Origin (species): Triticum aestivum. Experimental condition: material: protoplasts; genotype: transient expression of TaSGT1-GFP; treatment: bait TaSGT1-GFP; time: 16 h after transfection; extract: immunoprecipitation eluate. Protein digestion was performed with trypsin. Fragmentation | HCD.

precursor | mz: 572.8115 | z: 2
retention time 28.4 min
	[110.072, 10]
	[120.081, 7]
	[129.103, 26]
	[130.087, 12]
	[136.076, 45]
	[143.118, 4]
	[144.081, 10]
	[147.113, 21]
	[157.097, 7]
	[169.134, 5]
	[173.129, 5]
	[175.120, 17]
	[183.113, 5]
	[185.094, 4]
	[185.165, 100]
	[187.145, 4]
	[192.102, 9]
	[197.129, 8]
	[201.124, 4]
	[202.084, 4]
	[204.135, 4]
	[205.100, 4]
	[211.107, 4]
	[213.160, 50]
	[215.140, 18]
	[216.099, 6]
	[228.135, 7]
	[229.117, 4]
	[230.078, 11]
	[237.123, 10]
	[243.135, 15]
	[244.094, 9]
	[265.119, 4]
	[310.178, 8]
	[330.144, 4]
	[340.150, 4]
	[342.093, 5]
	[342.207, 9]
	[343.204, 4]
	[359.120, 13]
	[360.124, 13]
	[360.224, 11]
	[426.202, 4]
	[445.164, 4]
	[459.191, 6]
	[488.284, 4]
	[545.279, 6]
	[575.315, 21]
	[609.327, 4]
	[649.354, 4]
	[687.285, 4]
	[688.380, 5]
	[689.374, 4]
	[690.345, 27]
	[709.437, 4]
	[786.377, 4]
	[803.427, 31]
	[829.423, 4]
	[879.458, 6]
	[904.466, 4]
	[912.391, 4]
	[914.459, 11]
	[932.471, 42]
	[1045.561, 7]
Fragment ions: y1 +K (147.113), y3 +NV (360.224), y4 +Q (488.284), y5 +S (575.315), y6 +D (690.345), y7 +L (803.427), y8 +E (932.471), y9 +L (1045.561), b2 +VL (213.160), b3 +E (342.207), y1-H2O (129.103), y1-NH3 (130.087), y8-H2O (914.459), a2 (185.165), LD-CO internal (201.124), LE-CO internal (215.140), SQ internal (216.099), LD internal (229.117), LE internal (243.135), SQN internal (330.144)
Top candidate: VLELDSQNVK - 99%
Mods: none
Monoisotopic mass: 1143.6136 Da
Cleavages seen: 8 of 9
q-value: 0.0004
Order taken from the database: N8-V9